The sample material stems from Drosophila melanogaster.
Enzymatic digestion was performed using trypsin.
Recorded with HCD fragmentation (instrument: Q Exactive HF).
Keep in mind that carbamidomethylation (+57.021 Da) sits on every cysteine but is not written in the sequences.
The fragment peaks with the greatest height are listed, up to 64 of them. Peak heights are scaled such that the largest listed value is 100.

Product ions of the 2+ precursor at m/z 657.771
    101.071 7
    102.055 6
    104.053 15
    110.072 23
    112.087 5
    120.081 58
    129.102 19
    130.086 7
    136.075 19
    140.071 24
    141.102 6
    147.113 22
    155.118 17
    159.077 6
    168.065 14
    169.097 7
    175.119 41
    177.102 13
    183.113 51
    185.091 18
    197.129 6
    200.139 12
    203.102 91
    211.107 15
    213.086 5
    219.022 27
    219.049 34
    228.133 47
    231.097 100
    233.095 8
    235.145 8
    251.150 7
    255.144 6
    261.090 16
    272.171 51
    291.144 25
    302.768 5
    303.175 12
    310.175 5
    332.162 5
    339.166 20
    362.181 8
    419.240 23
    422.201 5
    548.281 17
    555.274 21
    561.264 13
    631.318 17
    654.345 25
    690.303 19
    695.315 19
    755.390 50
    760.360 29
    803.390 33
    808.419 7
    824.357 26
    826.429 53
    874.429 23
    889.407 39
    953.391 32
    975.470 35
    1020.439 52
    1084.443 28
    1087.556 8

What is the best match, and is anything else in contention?
TEMEEM[Oxidation]EFPR
Confidence in the match: near certain

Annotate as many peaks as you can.
175.119 y1+; 272.171 y2+; 419.240 y3+; 548.281 y4+; 695.315 y5+; 824.357 y6+; 953.391 y7+; 1084.443 y8+; 231.097 b2+; 255.144 y2-NH3+; 631.318 y5-CH4SO+; 760.360 y6-CH4SO+; 889.407 y7-CH4SO+; 1020.439 y8-CH4SO+; 213.086 b2-H2O+; 203.102 a2+; 102.055 imm(E); 104.053 imm(M); 112.087 imm(R-NH3); 120.081 imm(F)

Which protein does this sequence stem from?
Glycogen [starch] synthase (Glys, Q9VFC8), residues 97 to 106.

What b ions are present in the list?
b2.